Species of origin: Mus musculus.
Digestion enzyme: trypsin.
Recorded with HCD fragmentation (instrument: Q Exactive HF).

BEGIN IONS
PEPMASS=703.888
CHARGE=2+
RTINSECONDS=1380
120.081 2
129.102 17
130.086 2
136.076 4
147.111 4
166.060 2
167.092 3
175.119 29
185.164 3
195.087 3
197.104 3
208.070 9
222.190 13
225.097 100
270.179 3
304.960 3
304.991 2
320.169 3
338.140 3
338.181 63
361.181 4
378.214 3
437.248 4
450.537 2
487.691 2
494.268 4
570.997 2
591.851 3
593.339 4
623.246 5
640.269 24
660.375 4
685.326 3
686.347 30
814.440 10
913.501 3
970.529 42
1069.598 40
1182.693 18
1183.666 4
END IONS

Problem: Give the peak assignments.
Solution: 175.119 is y1 | 361.181 is y3 | 686.347 is y6 | 814.440 is y7 | 913.501 is y8 | 970.529 is y9 | 1069.598 is y10 | 1182.693 is y11 | 591.851 is y11(2+) | 660.375 is y12(2+) | 225.097 is b2 | 338.181 is b3 | 437.248 is b4 | 494.268 is b5 | 593.339 is b6 | 320.169 is b3-H2O | 197.104 is a2 | 270.179 is internal-LVG

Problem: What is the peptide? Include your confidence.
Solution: SHLVGVKPVEADR
Probability correct: 99%

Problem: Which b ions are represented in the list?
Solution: b2, b3, b4, b5 and b6.

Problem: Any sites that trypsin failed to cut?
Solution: None were missed.

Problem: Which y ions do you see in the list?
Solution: y1, y3, y6, y7, y8, y9, y10, y11 and y12.